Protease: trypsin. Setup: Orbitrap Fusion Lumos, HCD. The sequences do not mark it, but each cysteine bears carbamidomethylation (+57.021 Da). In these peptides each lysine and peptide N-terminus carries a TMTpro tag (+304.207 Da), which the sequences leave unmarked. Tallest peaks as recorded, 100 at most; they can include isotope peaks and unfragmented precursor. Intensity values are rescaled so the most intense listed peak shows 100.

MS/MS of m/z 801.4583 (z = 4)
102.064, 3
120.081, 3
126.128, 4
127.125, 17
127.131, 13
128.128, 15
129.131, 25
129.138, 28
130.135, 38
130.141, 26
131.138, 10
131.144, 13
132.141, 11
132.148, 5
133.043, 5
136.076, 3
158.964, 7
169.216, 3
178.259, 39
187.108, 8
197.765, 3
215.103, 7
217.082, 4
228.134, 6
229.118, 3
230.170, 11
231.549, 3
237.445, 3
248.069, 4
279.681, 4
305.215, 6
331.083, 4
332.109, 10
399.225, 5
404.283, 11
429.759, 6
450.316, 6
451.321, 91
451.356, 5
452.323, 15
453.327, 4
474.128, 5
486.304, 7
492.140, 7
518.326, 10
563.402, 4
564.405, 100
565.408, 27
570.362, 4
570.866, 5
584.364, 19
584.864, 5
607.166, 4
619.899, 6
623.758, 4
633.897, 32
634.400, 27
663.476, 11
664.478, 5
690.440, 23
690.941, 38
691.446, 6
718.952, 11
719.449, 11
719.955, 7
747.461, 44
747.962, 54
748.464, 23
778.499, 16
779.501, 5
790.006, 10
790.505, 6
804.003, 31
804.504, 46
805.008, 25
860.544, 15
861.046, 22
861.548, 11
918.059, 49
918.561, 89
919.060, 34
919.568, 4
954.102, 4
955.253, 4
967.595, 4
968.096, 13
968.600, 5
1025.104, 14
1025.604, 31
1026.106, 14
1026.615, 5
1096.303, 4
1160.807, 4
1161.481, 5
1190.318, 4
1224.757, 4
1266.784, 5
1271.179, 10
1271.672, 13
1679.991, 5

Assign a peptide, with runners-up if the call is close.
VNPSRLPVVIGGLLDVDCSEDVIK (0.99)

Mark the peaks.
tag reporter at 126.128; tag reporter at 127.125; tag reporter at 127.131; tag reporter at 128.128; tag reporter at 129.131; tag reporter at 129.138; tag reporter at 130.135; tag reporter at 130.141; tag reporter at 131.138; tag reporter at 131.144; tag reporter at 132.141; tag reporter at 132.148; imm. C(cam) at 133.043; DV-CO internal at 187.108; DV internal at 215.103; SE internal at 217.082; IGG internal at 228.134; LD internal at 229.118; CS internal at 248.069; cleaved tag at 305.215; SED internal at 332.109; GLLD internal at 399.225; b1 at 404.283; b5++ at 429.759; y1 at 451.321; y1 M+1 at 452.323; y1 M+2 at 453.327; b6++ at 486.304; DCSE internal at 492.140; b2 at 518.326; y2 at 564.405; y2 M+1 at 565.408; b8++ at 584.364; b8++ M+1 at 584.864; b9++ at 633.897; b9++ M+1 at 634.400; y3 at 663.476; y3 M+1 at 664.478; b10++ at 690.440; b10++ M+1 at 690.941; b10++ M+2 at 691.446; b11++ at 718.952; b11++ M+1 at 719.449; b11++ M+2 at 719.955; b12++ at 747.461; b12++ M+1 at 747.962; b12++ M+2 at 748.464; y4 at 778.499; y4 M+1 at 779.501; b13++ at 804.003; b13++ M+1 at 804.504; b13++ M+2 at 805.008; b14++ at 860.544; b14++ M+1 at 861.046; b14++ M+2 at 861.548; b15++ at 918.059; b15++ M+1 at 918.561; b15++ M+2 at 919.060; b15++ M+3 at 919.568; b16++ at 967.595; b17++ at 1025.104; b17++ M+1 at 1025.604; b17++ M+2 at 1026.106; b17++ M+3 at 1026.615; b9 at 1266.784

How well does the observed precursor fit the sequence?
A theoretical m/z of 801.4555 puts the error at +3.5 ppm.

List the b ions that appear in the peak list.
b1, b2, b5, b6, b8, b9, b10, b11, b12, b13, b14, b15, b16 and b17.